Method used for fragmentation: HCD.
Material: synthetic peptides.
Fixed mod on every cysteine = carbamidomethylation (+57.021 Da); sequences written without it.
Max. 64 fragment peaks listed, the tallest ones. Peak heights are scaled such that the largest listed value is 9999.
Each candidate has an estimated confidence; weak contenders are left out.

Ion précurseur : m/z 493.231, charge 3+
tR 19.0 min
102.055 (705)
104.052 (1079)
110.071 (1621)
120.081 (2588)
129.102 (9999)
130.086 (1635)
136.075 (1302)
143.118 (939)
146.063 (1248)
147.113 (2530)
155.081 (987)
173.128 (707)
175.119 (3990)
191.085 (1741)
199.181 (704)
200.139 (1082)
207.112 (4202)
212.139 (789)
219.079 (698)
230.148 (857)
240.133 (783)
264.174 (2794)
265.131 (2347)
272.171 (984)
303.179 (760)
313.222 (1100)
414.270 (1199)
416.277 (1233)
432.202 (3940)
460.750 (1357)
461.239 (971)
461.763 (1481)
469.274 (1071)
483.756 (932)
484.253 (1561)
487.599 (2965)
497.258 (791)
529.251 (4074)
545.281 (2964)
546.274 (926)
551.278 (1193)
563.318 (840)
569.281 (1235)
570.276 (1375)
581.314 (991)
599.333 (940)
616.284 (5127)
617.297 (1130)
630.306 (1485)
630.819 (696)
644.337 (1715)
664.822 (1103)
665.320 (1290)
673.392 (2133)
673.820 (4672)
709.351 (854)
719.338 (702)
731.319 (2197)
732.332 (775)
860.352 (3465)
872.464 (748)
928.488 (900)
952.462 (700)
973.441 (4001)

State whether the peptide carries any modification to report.
The answer is no.

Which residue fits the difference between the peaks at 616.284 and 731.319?
Subtraction gives 115.035, which matches the residue mass of aspartate (D) (115.027).

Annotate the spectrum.
y1 +R 175.119
y3 +PC 432.202
y4 +P 529.251
y4^2+ 265.131
y5 +S 616.284
y6 +D 731.319
y7 +E 860.352
y8 +L 973.441
y9^2+ +K 551.278
y11^2+ +GT 630.306
y12^2+ +S 673.820
b2 +MS 219.079
y12-H2O^2+ 664.822
y12-NH3^2+ 665.320
a2 191.085
imm(E) 102.055
imm(M) 104.052

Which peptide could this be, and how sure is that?
MSGTKLEDSPPCR
Posterior probability: 99%

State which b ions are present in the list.
b2.

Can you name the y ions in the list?
y1, y3, y4, y5, y6, y7, y8, y9, y11 and y12.

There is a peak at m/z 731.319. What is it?
It is y6 at m/z 731.319: the last 6 residues (DSPPCR), charge 1+.